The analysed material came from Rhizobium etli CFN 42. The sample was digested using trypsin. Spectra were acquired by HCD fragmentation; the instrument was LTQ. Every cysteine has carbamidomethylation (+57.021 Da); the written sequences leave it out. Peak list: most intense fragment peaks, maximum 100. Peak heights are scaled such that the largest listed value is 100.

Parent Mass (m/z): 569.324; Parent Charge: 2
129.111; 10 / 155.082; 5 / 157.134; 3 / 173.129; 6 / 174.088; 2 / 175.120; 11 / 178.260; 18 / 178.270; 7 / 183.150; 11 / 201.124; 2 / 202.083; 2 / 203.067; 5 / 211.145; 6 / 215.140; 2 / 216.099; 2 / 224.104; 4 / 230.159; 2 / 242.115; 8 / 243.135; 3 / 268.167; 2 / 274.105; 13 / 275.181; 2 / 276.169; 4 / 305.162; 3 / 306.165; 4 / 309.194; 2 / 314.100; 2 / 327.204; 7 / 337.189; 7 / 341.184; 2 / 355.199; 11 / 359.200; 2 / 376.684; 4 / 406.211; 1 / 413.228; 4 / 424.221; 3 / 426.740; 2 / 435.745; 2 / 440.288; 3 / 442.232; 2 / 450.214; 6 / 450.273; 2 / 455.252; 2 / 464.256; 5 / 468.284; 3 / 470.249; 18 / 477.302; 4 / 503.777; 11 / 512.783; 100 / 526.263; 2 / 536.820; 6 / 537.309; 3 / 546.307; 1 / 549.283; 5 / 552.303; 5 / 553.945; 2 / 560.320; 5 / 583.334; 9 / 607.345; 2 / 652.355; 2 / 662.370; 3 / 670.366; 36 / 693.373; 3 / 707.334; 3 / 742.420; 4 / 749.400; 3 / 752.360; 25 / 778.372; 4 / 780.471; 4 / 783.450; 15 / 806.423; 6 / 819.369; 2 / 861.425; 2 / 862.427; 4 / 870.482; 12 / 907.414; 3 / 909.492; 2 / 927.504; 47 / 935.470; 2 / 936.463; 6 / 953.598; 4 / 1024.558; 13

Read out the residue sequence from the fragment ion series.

Given a precursor m/z of 569.324 and a charge of 2+, the neutral mass equals 1136.633 Da.

In the y series, reading runs from the C-terminus and begins at water plus a proton (19.018):
y1 175.120: +156.102 = R
y2 276.169: +101.049 = T
y3 413.228: +137.059 = H
y4 470.249: +57.021 = G
y5 583.334: +113.085 = L/I
y6 670.366: +87.032 = S
y7 783.450: +113.084 = L/I
y8 870.482: +87.032 = S
y9 927.504: +57.022 = G
y10 1024.558: +97.054 = P
From: last y ion; to: whole peptide (MH+); difference: 113.08 = L/I

Starting from a proton (1.007), the b series reads from the N-terminus:
b2 211.145: +210.138 = tentatively L/I + P, order unknown
b3 268.167: +57.022 = G
b4 355.199: +87.032 = S
b5 468.284: +113.085 = L/I

The match is LPGSISIGHTR (calculated mass 1136.630 Da). The ladders do not distinguish L from I.

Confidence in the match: 99%
Marked peaks: y1 (175.12); y2 (276.17); y3 (413.23); y4 (470.25); y5 (583.33); y6 (670.37); y7 (783.45); y8 (870.48); y8^2+ (435.75); y9 (927.50); y9^2+ (464.26); y10 (1024.56); y10^2+ (512.78); b2 (211.15); b3 (268.17); b4 (355.20); b5 (468.28); y6-H2O (652.36); y8-H2O^2+ (426.74); y9-H2O (909.49); y9-H2O^2+ (455.25); y10-H2O^2+ (503.78); b4-H2O (337.19); b5-H2O (450.27); b6-H2O (537.31); a2 (183.15); a4 (327.20); a5 (440.29); precursor-H2O^2+ (560.32); int(PG) (155.08); int(SI-CO) (173.13); int(SI) (201.12); int(PGS-H2O) (224.10); int(PGS) (242.12); int(PGSIS) (442.23)